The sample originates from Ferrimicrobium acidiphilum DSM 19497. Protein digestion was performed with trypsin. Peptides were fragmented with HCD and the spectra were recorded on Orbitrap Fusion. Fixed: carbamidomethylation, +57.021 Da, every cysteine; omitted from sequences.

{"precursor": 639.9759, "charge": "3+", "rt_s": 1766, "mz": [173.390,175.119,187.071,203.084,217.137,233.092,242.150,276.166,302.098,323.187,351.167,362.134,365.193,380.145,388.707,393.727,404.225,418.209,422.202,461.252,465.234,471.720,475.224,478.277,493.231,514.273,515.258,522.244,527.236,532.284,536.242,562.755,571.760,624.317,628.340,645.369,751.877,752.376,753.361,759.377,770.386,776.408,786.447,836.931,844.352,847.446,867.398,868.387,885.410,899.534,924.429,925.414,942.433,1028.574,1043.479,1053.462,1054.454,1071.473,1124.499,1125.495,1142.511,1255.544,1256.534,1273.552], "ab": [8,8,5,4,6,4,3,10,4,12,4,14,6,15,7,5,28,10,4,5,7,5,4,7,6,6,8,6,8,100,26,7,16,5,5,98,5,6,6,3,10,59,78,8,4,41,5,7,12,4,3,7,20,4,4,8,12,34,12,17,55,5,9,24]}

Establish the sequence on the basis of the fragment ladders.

The neutral mass of the precursor (m/z 639.9759, 3+) is 1916.906 Da.

In the y series, reading runs from the C-terminus and begins at water plus a proton (19.018):
y1 175.119: +156.101 = R
y2 276.166: +101.047 = T
y3 404.225: +128.059 = Q
y4 532.284: +128.059 = Q
y5 645.369: +113.085 = L/I
y6 776.408: +131.039 = M
y7 847.446: +71.038 = A
Remaining mass between the last y ion and MH+: 1070.47 = a gap of unknown composition

b series, N-terminal residue first, counted from a proton (1.007):
b? 365.193: +364.186 = a gap of unknown composition
b? 478.277: +113.084 = L/I
b? 770.386: +292.109 = a gap that fits E + Y (order open)
b? 885.410: +115.024 = D
b? 942.433: +57.023 = G
b? 1071.473: +129.040 = E
b? 1142.511: +71.038 = A
b? 1273.552: +131.041 = M

Result: (364.186 Da)L(292.109 Da)DGEAMLQQTR, incomplete where a mass is shown. L = Leu or Ile.

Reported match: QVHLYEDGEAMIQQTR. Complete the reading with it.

QVH accounts for the 364.186 gap (calc. 364.186).
YE accounts for the 292.109 gap (calc. 292.106).
Calculated mass 1916.905 Da; observed 1916.906 Da.

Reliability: near certain
Fragment ions: 175.119 y1, 276.166 y2, 404.225 y3, 532.284 y4, 645.369 y5, 323.187 y5^2, 776.408 y6, 388.707 y6^2, 847.446 y7, 365.193 b3, 478.277 b4, 770.386 b6, 885.410 b7, 942.433 b8, 471.720 b8^2, 1071.473 b9, 536.242 b9^2, 1142.511 b10, 571.760 b10^2, 1273.552 b11, 514.273 y4-H2O, 515.258 y4-NH3, 628.340 y5-NH3, 759.377 y6-NH3, 461.252 b4-NH3, 624.317 b5-NH3, 752.376 b6-H2O, 753.361 b6-NH3, 867.398 b7-H2O, 868.387 b7-NH3, 924.429 b8-H2O, 925.414 b8-NH3, 1053.462 b9-H2O, 1054.454 b9-NH3, 527.236 b9-H2O^2, 1124.499 b10-H2O, 1125.495 b10-NH3, 562.755 b10-H2O^2, 1255.544 b11-H2O, 1256.534 b11-NH3, 1043.479 a9, 187.071 internal-GE, 203.084 internal-AM, 242.150 internal-IQ, 302.098 internal-EDG
Likely also present: YSEIPTVQSVR (2+), giving 380.145 b3, 493.231 b4, 786.447 y7, 899.534 y8, 1028.574 y9